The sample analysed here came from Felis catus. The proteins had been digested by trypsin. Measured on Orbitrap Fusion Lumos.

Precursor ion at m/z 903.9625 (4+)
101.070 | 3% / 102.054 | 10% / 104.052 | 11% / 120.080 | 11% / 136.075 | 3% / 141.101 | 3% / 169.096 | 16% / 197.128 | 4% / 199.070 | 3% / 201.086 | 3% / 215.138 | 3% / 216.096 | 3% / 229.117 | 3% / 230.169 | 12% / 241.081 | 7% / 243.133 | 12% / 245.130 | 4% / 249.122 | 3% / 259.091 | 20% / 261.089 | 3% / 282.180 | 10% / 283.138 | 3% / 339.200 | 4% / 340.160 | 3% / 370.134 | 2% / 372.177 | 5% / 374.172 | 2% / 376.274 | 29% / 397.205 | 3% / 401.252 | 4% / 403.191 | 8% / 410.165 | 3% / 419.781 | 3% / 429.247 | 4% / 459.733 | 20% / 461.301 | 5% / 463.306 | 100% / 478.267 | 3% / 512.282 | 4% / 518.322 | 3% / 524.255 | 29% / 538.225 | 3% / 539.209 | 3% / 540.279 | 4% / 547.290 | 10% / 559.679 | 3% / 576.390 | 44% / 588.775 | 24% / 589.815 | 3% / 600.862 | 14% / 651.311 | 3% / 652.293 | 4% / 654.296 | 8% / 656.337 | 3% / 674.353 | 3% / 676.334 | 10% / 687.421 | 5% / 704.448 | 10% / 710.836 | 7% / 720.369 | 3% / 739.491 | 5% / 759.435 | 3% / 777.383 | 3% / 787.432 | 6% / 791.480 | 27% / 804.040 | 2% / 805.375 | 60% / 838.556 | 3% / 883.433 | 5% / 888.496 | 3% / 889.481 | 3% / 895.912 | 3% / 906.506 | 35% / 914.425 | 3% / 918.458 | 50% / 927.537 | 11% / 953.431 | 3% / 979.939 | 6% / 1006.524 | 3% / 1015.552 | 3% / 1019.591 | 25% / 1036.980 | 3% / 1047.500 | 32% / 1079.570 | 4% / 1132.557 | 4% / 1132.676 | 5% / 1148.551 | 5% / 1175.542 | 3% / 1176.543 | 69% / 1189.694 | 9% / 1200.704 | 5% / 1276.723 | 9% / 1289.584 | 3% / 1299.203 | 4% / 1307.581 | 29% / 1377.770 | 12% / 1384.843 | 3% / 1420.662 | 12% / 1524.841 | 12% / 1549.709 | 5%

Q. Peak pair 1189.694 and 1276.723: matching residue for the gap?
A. Gap of 87.029 observed, consistent with residue mass 87.032 for serine (S).

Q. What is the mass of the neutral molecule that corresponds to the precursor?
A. Computed: 3611.821 Da. Method: (m/z − 1.00728) × 4.

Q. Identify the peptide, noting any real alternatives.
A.
* [+229.1629]-TTDEELEEMLESGNPAIFTSGIIDSQISK[+229.1629]: 0.99

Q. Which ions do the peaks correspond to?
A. y2 463.306 | b8 1176.543 | b5 805.375 | b6 918.458 | y3 576.390 | y6 906.506 | b7 1047.500 | b9 1307.581 | y1 376.274 | y5 791.480 | y7 1019.591 | int EE 259.091 | int PA 169.096 | y12 1524.841 | int EL 243.133 | b10 1420.662 | intact tag 230.169 | y11 1377.770 | imm M 104.052 | imm F 120.080 | b3 547.290 | y4 704.448 | imm E 102.054 | int PAI 282.180 | b4 676.334 | y9 1189.694 | y10 1276.723 | int EE-H2O 241.081 | y4-NH3 687.421 | int EEL 372.177 | b11 1549.709 | y8 1132.676 | a8 1148.551 | int PAIF 429.247 | int ML 245.130 | b9-H2O 1289.584 | int EL-CO 215.138 | int ID 229.117 | y6-NH3 889.481 | a5 777.383 | int SQ 216.096 | int EM 261.089 | int PA-CO 141.101 | y6-H2O 888.496 | int NPA 283.138 | imm Q 101.070 | int GNPA 340.160 | int FT 249.122 | int EML 374.172

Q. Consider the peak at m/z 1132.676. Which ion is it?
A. Ion y8 is the peak at m/z 1132.676: the last 8 residues (IIDSQISK), charge 1+.

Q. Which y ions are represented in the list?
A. y1, y2, y3, y4, y5, y6, y7, y8, y9, y10, y11 and y12.

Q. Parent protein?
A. t-SNARE coiled-coil homology domain-containing protein (STX3, A0ABI8AQ71), residues 160 to 188.